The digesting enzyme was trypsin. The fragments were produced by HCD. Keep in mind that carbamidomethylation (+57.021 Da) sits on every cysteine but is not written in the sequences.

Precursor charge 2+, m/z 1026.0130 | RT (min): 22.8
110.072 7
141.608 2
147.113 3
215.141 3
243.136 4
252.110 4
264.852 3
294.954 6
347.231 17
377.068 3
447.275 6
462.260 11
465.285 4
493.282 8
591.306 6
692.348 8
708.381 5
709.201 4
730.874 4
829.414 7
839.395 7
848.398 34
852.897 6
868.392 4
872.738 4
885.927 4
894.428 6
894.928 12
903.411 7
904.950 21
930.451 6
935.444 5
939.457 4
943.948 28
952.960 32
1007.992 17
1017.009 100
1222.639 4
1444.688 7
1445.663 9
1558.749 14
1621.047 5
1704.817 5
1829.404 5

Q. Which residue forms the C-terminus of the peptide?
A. Residue: lysine (K).

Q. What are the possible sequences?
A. EILHNTEKEQHTEDTVK
P(correct): 0.99

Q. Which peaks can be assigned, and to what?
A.
  110.072 imm(H)
  147.113 y1
  215.141 a2
  243.136 b2
  252.110 int(HN)
  347.231 y3
  462.260 y4
  465.285 a4
  493.282 b4
  591.306 y5
  692.348 y6
  708.381 b6
  730.874 b12++
  829.414 y7
  839.395 y14-H2O++
  848.398 y14++
  852.897 b14++
  894.428 b15-H2O++
  894.928 b15-NH3++
  903.411 b15++
  904.950 y15++
  939.457 y8-H2O
  943.948 b16-H2O++
  952.960 b16++
  1017.009 precursor-H2O++
  1222.639 b10
  1444.688 y12
  1558.749 y13
  1704.817 b14

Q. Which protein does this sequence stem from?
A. Leucine-rich repeat flightless-interacting protein 1 (LRRFIP1, Q32MZ4), residues 316 to 332.